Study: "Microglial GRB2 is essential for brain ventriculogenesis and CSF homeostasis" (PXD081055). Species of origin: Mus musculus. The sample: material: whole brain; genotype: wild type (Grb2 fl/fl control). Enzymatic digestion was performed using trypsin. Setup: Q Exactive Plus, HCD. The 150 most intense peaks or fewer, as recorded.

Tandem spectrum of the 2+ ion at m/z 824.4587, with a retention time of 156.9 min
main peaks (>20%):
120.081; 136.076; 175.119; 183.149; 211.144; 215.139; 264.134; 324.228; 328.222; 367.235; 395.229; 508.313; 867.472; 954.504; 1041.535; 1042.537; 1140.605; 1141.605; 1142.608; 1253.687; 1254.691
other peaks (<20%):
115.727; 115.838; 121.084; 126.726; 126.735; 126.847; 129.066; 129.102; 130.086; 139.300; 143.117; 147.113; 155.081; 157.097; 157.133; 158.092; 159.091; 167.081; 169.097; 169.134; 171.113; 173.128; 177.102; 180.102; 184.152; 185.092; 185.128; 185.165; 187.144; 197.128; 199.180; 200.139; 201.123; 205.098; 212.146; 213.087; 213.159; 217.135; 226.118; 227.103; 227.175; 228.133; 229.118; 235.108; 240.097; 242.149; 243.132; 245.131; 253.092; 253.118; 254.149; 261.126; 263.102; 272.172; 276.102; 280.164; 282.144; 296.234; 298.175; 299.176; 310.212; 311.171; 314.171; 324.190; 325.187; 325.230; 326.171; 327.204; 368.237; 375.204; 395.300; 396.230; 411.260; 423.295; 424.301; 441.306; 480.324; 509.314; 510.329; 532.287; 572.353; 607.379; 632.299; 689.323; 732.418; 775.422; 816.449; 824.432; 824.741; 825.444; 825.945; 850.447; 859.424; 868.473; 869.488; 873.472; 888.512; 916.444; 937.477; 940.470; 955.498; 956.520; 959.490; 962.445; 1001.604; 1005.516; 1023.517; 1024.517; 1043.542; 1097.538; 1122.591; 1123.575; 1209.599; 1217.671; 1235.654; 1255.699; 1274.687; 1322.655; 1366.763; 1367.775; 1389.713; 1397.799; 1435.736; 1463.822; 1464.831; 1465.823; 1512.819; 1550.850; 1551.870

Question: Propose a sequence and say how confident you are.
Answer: PSPIIVSSPLSTFFR 99%

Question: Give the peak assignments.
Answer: 120.081 is immonium F, 121.084 is immonium F M+1, 157.097 is a2, 158.092 is y1-NH3, 167.081 is b2-H2O, 173.128 is LS-CO internal, 175.119 is y1, 183.149 is PI-CO internal, 184.152 is PI-CO internal M+1, 185.092 is b2, 185.165 is IV-CO internal, 199.180 is II-CO internal, 201.123 is LS internal, 211.144 is PI internal, 212.146 is PI internal M+1, 213.159 is IV internal, 227.175 is II internal, 254.149 is a3, 264.134 is b3-H2O, 280.164 is SPI-H2O internal, 282.144 is b3, 298.175 is SPI internal, 299.176 is SPI internal M+1, 324.228 is PII internal, 325.230 is PII internal M+1, 367.235 is a4, 368.237 is a4 M+1, 395.229 is b4, 396.230 is b4 M+1, 411.260 is SPII internal, 423.295 is PIIV internal, 424.301 is PIIV internal M+1, 508.313 is b5, 509.314 is b5 M+1, 510.329 is PIIVS internal, 607.379 is b6, 732.418 is y13++, 850.447 is y7-NH3, 867.472 is y7, 868.473 is y7 M+1, 937.477 is y8-NH3, 954.504 is y8, 1023.517 is y9-H2O, 1024.517 is y9-H2O M+1, 1041.535 is y9, 1042.537 is y9 M+1, 1043.542 is y9 M+2, 1122.591 is y10-H2O, 1140.605 is y10, 1141.605 is y10 M+1, 1142.608 is y10 M+2, 1253.687 is y11, 1254.691 is y11 M+1, 1255.699 is y11 M+2, 1366.763 is y12, 1367.775 is y12 M+1, 1463.822 is y13, 1464.831 is y13 M+1, 1465.823 is y13 M+2, 1550.850 is y14

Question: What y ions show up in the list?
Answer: y1, y7, y8, y9, y10, y11, y12, y13 and y14.

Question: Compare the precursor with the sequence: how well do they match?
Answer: The error is -0.2 ppm, given a calculated m/z of 824.4589.

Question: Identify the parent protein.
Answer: Teneurin-3 (Tenm3, Q9WTS6), residues 971 to 985.

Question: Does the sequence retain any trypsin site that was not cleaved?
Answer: No, none.